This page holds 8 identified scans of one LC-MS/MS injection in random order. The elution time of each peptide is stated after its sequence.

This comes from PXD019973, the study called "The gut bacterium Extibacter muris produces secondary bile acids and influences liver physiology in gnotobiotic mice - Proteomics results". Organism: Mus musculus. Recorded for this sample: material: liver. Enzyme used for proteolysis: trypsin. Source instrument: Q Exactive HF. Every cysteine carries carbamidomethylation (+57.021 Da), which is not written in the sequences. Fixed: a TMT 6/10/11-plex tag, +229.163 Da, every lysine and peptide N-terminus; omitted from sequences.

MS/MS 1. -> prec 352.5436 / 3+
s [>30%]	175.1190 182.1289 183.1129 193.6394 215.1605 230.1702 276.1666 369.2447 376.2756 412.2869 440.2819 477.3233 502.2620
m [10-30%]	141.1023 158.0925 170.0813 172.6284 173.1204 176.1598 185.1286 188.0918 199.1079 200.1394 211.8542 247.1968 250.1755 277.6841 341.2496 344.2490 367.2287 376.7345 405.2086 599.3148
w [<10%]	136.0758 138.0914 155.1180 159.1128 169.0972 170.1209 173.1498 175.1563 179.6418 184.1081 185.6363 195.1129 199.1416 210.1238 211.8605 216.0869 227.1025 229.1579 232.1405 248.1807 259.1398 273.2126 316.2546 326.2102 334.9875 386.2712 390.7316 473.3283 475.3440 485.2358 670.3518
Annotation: y1-NH3 158.0925 | y1 175.1190 | b1^2 193.6394 | b2^2 229.1579 | whole tag 230.1702 | y2-NH3 259.1398 | y2 276.1666 | b3^2 277.6841 | b4^2 326.2102 | b1 386.2712 | b5^2 390.7316 | y3 405.2086 | b2-NH3 440.2819 | y4-NH3 485.2358 | y4 502.2620 | y5 599.3148 | y6 670.3518
Ranked matches:
1) RAPPETR: secure, 99%
RT (min): 15.6

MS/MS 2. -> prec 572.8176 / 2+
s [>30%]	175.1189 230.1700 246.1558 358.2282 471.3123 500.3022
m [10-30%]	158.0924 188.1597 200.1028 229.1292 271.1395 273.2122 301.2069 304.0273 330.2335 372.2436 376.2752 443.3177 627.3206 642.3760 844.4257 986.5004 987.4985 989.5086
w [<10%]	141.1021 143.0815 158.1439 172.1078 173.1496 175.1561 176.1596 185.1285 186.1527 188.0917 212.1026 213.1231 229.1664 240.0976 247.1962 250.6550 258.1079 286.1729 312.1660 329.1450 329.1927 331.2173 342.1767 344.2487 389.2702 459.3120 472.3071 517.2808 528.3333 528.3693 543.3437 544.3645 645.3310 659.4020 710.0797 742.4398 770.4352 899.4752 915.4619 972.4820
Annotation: y1-NH3 158.0924 | y1 175.1189 | y2-NH3 229.1292 | whole tag 230.1700 | y2 246.1558 | internal AQA 271.1395 | a1 273.2122 | b1 301.2069 | internal AQE 329.1450 | internal AQAA 342.1767 | a2 344.2487 | b2 372.2436 | a3 472.3071 | b3 500.3022 | y6-H2O 627.3206 | b5 642.3760 | y6 645.3310 | a6 742.4398 | b6 770.4352 | y8 844.4257 | b7 899.4752
Ranked matches:
1) AAQAAQEAR: secure, 99%
RT (min): 23.2

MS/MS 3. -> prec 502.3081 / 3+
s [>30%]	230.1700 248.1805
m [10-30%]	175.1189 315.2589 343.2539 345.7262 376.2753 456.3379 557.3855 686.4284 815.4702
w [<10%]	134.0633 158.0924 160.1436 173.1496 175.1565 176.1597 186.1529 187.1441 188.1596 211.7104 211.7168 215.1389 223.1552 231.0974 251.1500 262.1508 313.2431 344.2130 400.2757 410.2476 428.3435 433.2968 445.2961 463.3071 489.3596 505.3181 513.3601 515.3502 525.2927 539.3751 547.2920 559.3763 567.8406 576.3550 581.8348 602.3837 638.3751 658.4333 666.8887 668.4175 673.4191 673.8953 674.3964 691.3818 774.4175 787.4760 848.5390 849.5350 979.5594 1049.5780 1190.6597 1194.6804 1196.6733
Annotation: y1-NH3 158.0924 | y1 175.1189 | whole tag 230.1700 | a1 315.2589 | b1 343.2539 | y4^2 345.7262 | y5^2 410.2476 | a2 428.3435 | b2 456.3379 | y2-NH3 515.3502 | y7^2 525.2927 | b3-H2O 539.3751 | b3 557.3855 | y8^2 581.8348 | y3-NH3 602.3837 | a4 658.4333 | b4-H2O 668.4175 | y4-NH3 673.4191 | b4 686.4284 | a5 787.4760 | b5 815.4702 | y7 1049.5780
Ranked matches:
1) LITEEASKR: secure, 99%
RT (min): 46.2

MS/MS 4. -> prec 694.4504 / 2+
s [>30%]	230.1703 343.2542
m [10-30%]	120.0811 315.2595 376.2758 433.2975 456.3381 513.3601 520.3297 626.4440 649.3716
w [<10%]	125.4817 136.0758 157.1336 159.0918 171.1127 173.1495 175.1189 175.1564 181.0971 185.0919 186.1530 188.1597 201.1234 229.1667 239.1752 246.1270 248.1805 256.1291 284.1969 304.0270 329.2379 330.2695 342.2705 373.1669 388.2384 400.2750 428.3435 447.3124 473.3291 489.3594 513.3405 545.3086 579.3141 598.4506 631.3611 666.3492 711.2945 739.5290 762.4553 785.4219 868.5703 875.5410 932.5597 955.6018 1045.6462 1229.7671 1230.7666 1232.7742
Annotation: internal LG 171.1127 | whole tag 230.1703 | internal LGL 284.1969 | a1 315.2595 | b1 343.2542 | y1 376.2758 | a2 428.3435 | y2 433.2975 | b2 456.3381 | b3 513.3601 | y3 520.3297 | a4 598.4506 | b4 626.4440 | y4-H2O 631.3611 | y4 649.3716 | b5 739.5290 | y5 762.4553 | b6 868.5703 | y6 875.5410 | y7 932.5597 | b7 955.6018 | y8 1045.6462
Ranked matches:
1) ILGLIESGK: secure, 99%
RT (min): 89.7

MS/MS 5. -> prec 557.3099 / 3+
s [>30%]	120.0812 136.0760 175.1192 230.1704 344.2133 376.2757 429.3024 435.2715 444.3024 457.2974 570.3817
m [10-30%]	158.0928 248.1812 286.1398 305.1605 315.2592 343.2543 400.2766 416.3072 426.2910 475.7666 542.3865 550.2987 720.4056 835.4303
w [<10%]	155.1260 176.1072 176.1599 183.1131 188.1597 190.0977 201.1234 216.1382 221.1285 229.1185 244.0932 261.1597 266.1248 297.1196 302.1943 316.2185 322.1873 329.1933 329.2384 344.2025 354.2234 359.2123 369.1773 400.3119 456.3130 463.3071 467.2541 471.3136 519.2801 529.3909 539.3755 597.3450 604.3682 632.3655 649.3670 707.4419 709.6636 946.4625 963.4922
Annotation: immonium F 120.0812 | y1-NH3 158.0928 | y1 175.1192 | internal DL-CO 201.1234 | internal DL 229.1185 | whole tag 230.1704 | internal QD 244.0932 | internal LF 261.1597 | internal HQ 266.1248 | internal DAV 286.1398 | y2-NH3 305.1605 | a1 316.2185 | y2 322.1873 | b1 344.2133 | b4^2 354.2234 | a2 429.3024 | y3 435.2715 | b2 457.2974 | b6-NH3^2 467.2541 | b6^2 475.7666 | a3 542.3865 | y4 550.2987 | b3 570.3817 | y5 649.3670 | b4 707.4419 | y6 720.4056 | y7 835.4303 | y8-NH3 946.4625 | y8 963.4922
Ranked matches:
1) NLLHQDAVDLFR: secure, 99%
RT (min): 76.3

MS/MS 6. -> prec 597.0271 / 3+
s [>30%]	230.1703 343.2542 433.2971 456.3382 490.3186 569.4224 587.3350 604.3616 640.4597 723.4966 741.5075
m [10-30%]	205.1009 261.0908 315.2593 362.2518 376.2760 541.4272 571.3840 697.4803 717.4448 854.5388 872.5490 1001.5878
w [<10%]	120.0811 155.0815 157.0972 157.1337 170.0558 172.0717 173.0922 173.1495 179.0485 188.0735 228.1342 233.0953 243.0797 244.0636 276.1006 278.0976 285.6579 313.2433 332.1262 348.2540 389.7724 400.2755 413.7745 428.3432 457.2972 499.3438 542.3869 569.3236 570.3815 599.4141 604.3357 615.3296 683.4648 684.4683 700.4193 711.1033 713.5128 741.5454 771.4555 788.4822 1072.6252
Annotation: internal AT-H2O 155.0815 | internal NG 172.0717 | internal AT 173.0922 | internal TM-CO 205.1009 | internal LN 228.1342 | whole tag 230.1703 | internal TM 233.0953 | internal ME-H2O 243.0797 | internal ME 261.0908 | a1 315.2593 | internal MEA 332.1262 | b1 343.2542 | y1 376.2760 | a2 428.3432 | y2 433.2971 | b2 456.3382 | y3 490.3186 | a3 541.4272 | b3 569.4224 | y4-NH3 587.3350 | y4 604.3616 | b4 640.4597 | y5-NH3 700.4193 | a5 713.5128 | y5 717.4448 | b5-H2O 723.4966 | b5 741.5075 | y6-NH3 771.4555 | y6 788.4822 | b6-H2O 854.5388 | b6 872.5490 | b7 1001.5878 | b8 1072.6252
Ranked matches:
1) LLLATMEALNGGK: secure, 99%
RT (min): 108.6

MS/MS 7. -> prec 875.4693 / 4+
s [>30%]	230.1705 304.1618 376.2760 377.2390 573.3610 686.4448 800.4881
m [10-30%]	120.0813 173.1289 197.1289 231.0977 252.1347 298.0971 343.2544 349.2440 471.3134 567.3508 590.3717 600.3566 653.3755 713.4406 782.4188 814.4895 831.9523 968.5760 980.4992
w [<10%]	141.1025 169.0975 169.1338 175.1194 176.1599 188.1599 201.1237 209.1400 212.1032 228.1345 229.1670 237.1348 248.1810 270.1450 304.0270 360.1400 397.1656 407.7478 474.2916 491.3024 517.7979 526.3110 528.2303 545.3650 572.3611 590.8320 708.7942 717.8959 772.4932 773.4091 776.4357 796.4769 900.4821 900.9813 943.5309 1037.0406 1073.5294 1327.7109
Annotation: immonium F 120.0813 | internal PA-CO 141.1025 | internal PA 169.0975 | internal PV-CO 169.1338 | internal PV 197.1289 | internal HV-CO 209.1400 | internal NP 212.1032 | internal LN 228.1345 | whole tag 230.1705 | internal TE 231.0977 | internal HV 237.1348 | internal PAT-H2O 252.1347 | internal PAT 270.1450 | internal CH 298.0971 | a1 349.2440 | internal TEE 360.1400 | y1 376.2760 | b1 377.2390 | internal CHV 397.1656 | b2 474.2916 | y2 491.3024 | internal PATEE 528.2303 | a3 545.3650 | y6^2 567.3508 | y3-H2O 572.3611 | b3 573.3610 | y3 590.3717 | y8^2 653.3755 | b4 686.4448 | y9^2 717.8959 | a5 772.4932 | y10-H2O^2 773.4091 | y5 776.4357 | y10^2 782.4188 | b5 800.4881 | y11^2 831.9523 | y12^2 900.4821 | y12^2+i 900.9813 | b7 968.5760 | y13^2 980.4992 | y14^2 1037.0406 | b10 1327.7109
Ranked matches:
1) FPVLNPATEEVICHVEEGDKADVDK: secure, 99%
RT (min): 94.7

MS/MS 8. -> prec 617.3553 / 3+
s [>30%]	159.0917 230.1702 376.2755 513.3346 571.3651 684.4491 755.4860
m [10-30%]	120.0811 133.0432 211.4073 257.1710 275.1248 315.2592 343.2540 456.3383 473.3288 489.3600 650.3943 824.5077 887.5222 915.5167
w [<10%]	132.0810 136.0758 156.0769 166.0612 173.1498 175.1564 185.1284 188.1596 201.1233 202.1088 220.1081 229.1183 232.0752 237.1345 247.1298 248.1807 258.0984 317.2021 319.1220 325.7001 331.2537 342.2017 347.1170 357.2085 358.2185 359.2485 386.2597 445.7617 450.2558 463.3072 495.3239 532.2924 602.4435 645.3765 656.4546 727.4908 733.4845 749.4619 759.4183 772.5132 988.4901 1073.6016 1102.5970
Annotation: immonium C(cam) 133.0432 | immonium W 159.0917 | internal IA 185.1284 | internal LD-CO 201.1233 | internal LD 229.1183 | whole tag 230.1702 | internal AC 232.0752 | internal VH 237.1345 | internal HH-CO 247.1298 | y2^2 257.1710 | internal HH 275.1248 | a1 315.2592 | internal CW-CO 319.1220 | y3^2 325.7001 | internal LDI 342.2017 | b1 343.2540 | internal CW 347.1170 | y1-NH3 359.2485 | y1 376.2755 | b2 456.3383 | y2-H2O 495.3239 | y2 513.3346 | b3 571.3651 | y3 650.3943 | a4 656.4546 | b4 684.4491 | a5 727.4908 | y4 749.4619 | b5 755.4860 | a6 887.5222 | b6 915.5167
Ranked matches:
1) ILDIACWVHHK: secure, 99%
RT (min): 82.3